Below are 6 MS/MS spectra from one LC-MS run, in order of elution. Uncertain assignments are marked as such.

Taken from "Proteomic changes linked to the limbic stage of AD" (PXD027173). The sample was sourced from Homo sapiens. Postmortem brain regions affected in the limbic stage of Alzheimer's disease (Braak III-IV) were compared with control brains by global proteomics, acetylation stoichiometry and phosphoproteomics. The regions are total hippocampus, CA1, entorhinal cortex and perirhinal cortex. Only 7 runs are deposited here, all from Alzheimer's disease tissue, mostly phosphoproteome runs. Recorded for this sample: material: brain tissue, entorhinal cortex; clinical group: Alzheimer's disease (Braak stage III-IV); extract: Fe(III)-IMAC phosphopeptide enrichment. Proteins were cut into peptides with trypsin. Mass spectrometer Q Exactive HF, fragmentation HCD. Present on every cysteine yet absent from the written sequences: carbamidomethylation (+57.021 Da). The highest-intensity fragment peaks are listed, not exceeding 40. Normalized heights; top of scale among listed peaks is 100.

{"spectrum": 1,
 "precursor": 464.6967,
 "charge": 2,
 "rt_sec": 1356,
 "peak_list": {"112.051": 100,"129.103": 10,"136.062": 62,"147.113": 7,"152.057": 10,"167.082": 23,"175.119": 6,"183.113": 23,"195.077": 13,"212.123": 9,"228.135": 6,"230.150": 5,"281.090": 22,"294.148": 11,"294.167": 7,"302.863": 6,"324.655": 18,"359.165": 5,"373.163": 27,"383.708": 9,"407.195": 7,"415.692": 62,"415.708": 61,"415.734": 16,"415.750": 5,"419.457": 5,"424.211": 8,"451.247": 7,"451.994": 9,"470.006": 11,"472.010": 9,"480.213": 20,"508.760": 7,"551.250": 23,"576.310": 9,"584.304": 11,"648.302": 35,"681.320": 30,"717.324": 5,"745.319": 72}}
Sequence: LS[Phospho]PAGEM[Oxidation]K
Confidence: very high, 99%
Close rivals: none
Modified residues: phosphorylation on S2 and oxidation on M7
Elemental formula: C35H62N9O16PS
Monoisotopic mass: 927.3773 Da
Backbone bonds with an ion: 5 of 7
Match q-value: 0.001
Source protein: Bcl-2-like protein 13 (BCL2L13, Q9BXK5)
Position in protein: 443-450
Measured neutral mass: 927.379 Da
Annotation: 129.103 [y1-H2O]; 147.113 [y1]; 183.113 [b2-H3PO4]; 230.150 [y2-CH4SO]; 281.090 [b2]; 294.148 [y2]; 324.655 [y6++]; 359.165 [y7-H3PO4++]; 415.708 [p-H3PO4++]; 480.213 [y4]; 551.250 [y5]; 584.304 [y6-CH4SO]; 648.302 [y6]; 717.324 [y7-H3PO4]

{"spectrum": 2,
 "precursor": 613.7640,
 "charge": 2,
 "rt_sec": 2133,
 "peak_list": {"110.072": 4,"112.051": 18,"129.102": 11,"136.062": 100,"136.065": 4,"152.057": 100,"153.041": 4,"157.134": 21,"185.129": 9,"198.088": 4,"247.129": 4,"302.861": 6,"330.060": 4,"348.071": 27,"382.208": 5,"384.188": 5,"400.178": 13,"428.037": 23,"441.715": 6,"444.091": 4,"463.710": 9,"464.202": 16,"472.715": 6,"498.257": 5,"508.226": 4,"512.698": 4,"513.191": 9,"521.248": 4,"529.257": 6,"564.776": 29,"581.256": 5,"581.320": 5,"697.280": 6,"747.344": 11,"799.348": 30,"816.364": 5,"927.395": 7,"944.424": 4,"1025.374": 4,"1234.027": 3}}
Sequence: ALQS[Phospho]PEHHID
Confidence: very high, 99%
Close rivals: none
Modified residues: phosphorylation on S4
Elemental formula: C49H76N15O20P
Monoisotopic mass: 1225.5129 Da
Backbone bonds with an ion: 5 of 9
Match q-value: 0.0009
Source protein: Catenin delta-2 (CTNND2, Q9UQB3)
Position in protein: 412-421
Measured neutral mass: 1225.513 Da
Annotation: 110.072 [Imm-H]; 157.134 [a2]; 185.129 [b2]; 247.129 [y2]; 382.208 [b4-H3PO4]; 384.188 [y3]; 441.715 [b8-H3PO4++]; 472.715 [y8-H3PO4++]; 498.257 [b9-H3PO4++]; 512.698 [y8-H2O++]; 513.191 [y8-NH3++]; 521.248 [y4]; 529.257 [y9-H3PO4++]; 564.776 [p-H3PO4++]; 747.344 [y6]; 816.364 [y7-H3PO4]; 944.424 [y8-H3PO4]; 1025.374 [y8-NH3]

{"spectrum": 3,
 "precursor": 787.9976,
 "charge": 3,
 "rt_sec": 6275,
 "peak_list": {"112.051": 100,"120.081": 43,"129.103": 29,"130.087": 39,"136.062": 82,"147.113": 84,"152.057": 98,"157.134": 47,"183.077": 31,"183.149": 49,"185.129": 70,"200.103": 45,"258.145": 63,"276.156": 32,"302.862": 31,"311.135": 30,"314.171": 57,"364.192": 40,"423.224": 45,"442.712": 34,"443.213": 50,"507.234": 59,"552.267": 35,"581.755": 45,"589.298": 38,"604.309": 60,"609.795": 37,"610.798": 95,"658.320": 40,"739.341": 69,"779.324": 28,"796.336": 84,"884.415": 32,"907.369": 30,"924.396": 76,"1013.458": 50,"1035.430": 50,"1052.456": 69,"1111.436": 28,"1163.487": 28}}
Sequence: PLSSGFS[Phospho]PEEAQQQDEEFEK
Confidence: high, 95%
Close rivals: none
Modified residues: phosphorylation on S7
Elemental formula: C98H145N24O42P
Monoisotopic mass: 2360.9686 Da
Backbone bonds with an ion: 9 of 19
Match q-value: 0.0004
Source protein: 182 kDa tankyrase-1-binding protein (TNKS1BP1, Q9C0C2)
Position in protein: 981-1000
Measured neutral mass: 2360.971 Da
Annotation: 120.081 [Imm-F]; 129.103 [y1-H2O]; 130.087 [y1-NH3]; 147.113 [y1]; 183.149 [a2]; 200.103 [int(AQ)]; 258.145 [y2-H2O]; 276.156 [y2]; 423.224 [y3]; 552.267 [y4]; 581.755 [y9-H2O++]; 589.298 [b6]; 658.320 [b7-H3PO4]; 796.336 [y6]; 884.415 [b9-H3PO4]; 907.369 [y7-NH3]; 924.396 [y7]; 1013.458 [b10-H3PO4]; 1035.430 [y8-NH3]; 1052.456 [y8]; 1111.436 [b10]; 1163.487 [y9-NH3]

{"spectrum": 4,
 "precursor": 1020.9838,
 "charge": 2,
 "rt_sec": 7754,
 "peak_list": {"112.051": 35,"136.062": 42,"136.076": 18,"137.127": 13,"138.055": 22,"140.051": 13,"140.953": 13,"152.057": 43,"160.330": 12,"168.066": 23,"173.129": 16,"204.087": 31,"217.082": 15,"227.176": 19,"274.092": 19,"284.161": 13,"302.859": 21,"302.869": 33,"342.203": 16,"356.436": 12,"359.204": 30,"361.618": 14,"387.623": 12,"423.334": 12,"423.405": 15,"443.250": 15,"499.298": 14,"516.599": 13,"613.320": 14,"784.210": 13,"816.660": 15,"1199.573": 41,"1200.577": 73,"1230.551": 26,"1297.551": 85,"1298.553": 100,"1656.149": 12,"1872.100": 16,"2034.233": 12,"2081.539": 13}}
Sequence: LLDTSTIPAEELTMS[Phospho]PSR
Confidence: moderate, 70%
Close rivals: LLDTSTIPAEELT[Phospho]MSPSR [very low, 15%]
Source protein: STE20-related kinase adapter protein alpha (STRADA, Q7RTN6)
Position in protein: 299-316
Measured neutral mass: 2039.953 Da
Annotation for the first candidate: 227.176 [b2]; 342.203 [b3]; 359.204 [y3]; 443.250 [b4]; 613.320 [b6-H2O]; 1199.573 [y11-H3PO4]; 1297.551 [y11]; 1298.553 [y11 isotope]

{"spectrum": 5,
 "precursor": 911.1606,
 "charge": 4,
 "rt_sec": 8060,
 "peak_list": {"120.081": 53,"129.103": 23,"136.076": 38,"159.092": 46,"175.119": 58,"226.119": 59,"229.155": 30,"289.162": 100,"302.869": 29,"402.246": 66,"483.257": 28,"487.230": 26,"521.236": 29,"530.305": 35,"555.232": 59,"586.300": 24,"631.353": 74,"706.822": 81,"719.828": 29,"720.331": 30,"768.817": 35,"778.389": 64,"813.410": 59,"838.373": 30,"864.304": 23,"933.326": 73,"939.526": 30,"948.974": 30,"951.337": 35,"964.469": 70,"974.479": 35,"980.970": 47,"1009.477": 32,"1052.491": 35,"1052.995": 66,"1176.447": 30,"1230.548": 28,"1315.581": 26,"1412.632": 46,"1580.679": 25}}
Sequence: HNSFS[Phospho]PNSPQFNVSGPGLLEEDNQWM[Oxidation]TQINR via the M+2 peak
Confidence: moderate, 70%
Close rivals: HNS[Phospho]FSPNSPQFNVSGPGLLEEDNQWM[Oxidation]TQINR via the M+2 peak [very low, 20%]
Source protein: N-terminal EF-hand calcium-binding protein 1 (NECAB1, Q8N987)
Position in protein: 190-220
Measured neutral mass: 3640.613 Da (M+2 peak)
Annotation for the first candidate: 120.081 [Imm-F]; 159.092 [Imm-W]; 175.119 [y1]; 226.119 [int(PQ)]; 289.162 [y2]; 402.246 [y3]; 487.230 [int(PQFN)]; 530.305 [y4]; 555.232 [b5-H3PO4]; 586.300 [int(PQFNV)]; 631.353 [y5]; 719.828 [b13-H3PO4++]; 720.331 [b13-H3PO4++ isotope]; 768.817 [b13++]; 778.389 [y6]; 838.373 [y13-NH3++]; 864.304 [b7]; 933.326 [b8-H2O]; 951.337 [b8]; 964.469 [y7]; 1052.491 [y18++]; 1052.995 [y18++ isotope]; 1176.447 [b10]

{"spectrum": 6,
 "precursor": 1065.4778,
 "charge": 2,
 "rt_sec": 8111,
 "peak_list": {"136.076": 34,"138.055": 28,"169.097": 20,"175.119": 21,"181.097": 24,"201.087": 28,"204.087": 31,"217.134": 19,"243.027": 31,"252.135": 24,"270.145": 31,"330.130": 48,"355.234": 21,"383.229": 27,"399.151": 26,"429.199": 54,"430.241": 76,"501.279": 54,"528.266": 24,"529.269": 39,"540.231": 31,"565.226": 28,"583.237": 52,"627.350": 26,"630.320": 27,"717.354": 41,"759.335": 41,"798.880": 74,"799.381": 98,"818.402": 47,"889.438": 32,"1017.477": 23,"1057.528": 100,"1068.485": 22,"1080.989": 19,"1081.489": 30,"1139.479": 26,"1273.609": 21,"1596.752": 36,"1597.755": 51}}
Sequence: GS[Phospho]GRRLPRPDS[Phospho]LIFY[Phospho]R
Confidence: very low, 25%
Close rivals: anything else [moderate, 75%]
Measured neutral mass: 2128.941 Da
Annotation: 136.076 [Imm-Y]; 175.119 [y1]; 529.269 [b9++]; 565.226 [y3]; 1057.528 [b9]